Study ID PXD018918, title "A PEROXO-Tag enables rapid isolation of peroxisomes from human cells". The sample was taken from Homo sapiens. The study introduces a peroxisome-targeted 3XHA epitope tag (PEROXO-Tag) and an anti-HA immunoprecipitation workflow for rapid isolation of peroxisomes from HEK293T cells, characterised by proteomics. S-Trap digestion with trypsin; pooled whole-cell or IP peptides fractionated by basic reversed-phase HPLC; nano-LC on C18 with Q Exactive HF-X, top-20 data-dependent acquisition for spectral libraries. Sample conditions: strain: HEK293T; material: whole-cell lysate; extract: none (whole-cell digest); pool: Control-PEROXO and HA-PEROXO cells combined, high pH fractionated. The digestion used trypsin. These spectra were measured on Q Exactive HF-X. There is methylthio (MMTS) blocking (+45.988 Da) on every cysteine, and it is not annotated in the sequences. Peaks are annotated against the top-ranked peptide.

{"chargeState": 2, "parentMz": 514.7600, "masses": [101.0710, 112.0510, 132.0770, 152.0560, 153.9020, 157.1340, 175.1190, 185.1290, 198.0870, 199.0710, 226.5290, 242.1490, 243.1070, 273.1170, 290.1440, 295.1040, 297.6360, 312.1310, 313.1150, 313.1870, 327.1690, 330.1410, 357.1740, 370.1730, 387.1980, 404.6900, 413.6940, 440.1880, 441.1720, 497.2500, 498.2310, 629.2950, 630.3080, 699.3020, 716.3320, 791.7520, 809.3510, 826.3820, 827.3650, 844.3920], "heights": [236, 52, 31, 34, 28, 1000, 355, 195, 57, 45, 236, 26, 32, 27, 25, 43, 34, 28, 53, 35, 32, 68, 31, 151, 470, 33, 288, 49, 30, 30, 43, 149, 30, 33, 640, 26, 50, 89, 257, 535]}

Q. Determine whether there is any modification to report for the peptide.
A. The answer is no.

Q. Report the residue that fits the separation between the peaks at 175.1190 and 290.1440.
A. Measured gap 115.0250 versus residue mass 115.0269: a match to aspartate (D).

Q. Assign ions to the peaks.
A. y1 at 175.1190, y2 at 290.1440, y3 at 387.1980, y5 at 629.2950, y6 at 716.3320, y7 at 844.3920, b2 at 185.1290, b3 at 313.1870, y2-NH3 at 273.1170, y3-NH3 at 370.1730, y4-H2O at 497.2500, y4-NH3 at 498.2310, y6-NH3 at 699.3020, y7-H2O at 826.3820, y7-NH3 at 827.3650, y7-H2O++ at 413.6940, a2 at 157.1340, internal-IQ at 242.1490, internal-NQ at 243.1070, internal-QSN-H2O at 312.1310, internal-QSN at 330.1410, Q immonium at 101.0710

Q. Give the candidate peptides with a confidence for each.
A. {"AIQSNQPDR": 0.99}

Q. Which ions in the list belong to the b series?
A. b2 and b3.

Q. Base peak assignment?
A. Assignment for m/z 157.1340: a2, i.e. the first 2 residues (AI), charge 1+, minus CO.

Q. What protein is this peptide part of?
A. DnaJ homolog subfamily B member 12 (DNAJB12, Q9NXW2), residues 18 to 26.

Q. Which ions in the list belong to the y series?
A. y1, y2, y3, y5, y6 and y7.